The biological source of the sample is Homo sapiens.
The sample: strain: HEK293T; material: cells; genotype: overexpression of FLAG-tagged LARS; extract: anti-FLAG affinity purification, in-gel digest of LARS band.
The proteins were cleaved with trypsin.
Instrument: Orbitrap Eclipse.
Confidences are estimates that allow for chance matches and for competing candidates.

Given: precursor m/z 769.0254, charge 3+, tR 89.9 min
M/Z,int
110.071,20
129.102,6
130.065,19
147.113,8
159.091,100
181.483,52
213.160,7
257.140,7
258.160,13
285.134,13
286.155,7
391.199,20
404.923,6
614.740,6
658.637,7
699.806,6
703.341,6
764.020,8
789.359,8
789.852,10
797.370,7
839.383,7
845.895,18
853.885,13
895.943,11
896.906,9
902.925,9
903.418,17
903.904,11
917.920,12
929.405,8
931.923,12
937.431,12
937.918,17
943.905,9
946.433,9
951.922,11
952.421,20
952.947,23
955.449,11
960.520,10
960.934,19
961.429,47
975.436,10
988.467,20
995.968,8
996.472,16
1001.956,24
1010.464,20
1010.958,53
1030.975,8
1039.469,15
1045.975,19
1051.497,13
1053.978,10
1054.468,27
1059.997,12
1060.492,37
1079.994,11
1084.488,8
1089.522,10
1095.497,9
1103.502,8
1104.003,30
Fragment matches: 147.113 -> y1 +K; 903.418 -> y14++; 960.934 -> y15++ +D; 1010.464 -> y16++ +V; 1045.975 -> y17++ +A; 129.102 -> y1-H2O; 951.922 -> y15-H2O++; 952.421 -> y15-NH3++; 1001.956 -> y16-NH3++; 159.091 -> imm(W)
Hits:
#1 DVAVDFTQEEWQQLDPEQK: 90%
Chemical formula: C101H149N25O37 | Precursor mass error: -0.1 ppm | Explained intensity: 24% | Backbone bonds with an ion: 5 of 18 | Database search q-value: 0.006 | Protein match: Zinc finger protein 12 (ZNF12, P17014) | Protein positions: 12-30 | Neutral mass: 2304.054 Da | Order not shown by the fragments: D1-V2, F6-Q18